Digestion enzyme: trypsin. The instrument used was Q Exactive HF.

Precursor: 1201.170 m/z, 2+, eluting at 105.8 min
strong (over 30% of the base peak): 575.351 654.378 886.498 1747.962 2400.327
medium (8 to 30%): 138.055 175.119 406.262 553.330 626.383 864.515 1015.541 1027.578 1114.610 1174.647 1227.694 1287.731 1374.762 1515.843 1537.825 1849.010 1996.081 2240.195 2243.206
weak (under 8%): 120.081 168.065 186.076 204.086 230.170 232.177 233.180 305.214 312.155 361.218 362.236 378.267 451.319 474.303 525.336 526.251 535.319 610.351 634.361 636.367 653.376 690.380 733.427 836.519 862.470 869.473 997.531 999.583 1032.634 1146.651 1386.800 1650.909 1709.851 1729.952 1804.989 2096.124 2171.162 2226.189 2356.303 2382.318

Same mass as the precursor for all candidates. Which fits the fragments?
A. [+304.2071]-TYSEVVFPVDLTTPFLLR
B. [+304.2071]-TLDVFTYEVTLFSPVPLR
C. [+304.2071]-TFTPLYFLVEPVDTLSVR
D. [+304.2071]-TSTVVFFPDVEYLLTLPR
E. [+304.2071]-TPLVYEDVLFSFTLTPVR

Best fit: C

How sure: confident
Peaks accounted for: imm. F at 120.08, y1 at 175.12, tag ion at 305.21, int(PVD) at 312.16, y3 at 361.22, a1 at 378.27, b1 at 406.26, y4 at 474.30, a2 at 525.34, b2-18 at 535.32, b2 at 553.33, y5 at 575.35, a3 at 626.38, int(PLYFL) at 634.36, b3-18 at 636.37, b3 at 654.38, y6 at 690.38, b4-18 at 733.43, a5 at 836.52, b5 at 864.52, y8-17 at 869.47, y8 at 886.50, y9-18 at 997.53, a6 at 999.58, y9 at 1015.54, b6 at 1027.58, y10 at 1114.61, a7 at 1146.65, b7 at 1174.65, y11 at 1227.69, b8 at 1287.73, y12 at 1374.76, b9 at 1386.80, b10 at 1515.84, y13 at 1537.83, y14 at 1650.91, y15-18 at 1729.95, y15 at 1747.96, y16 at 1849.01, y17 at 1996.08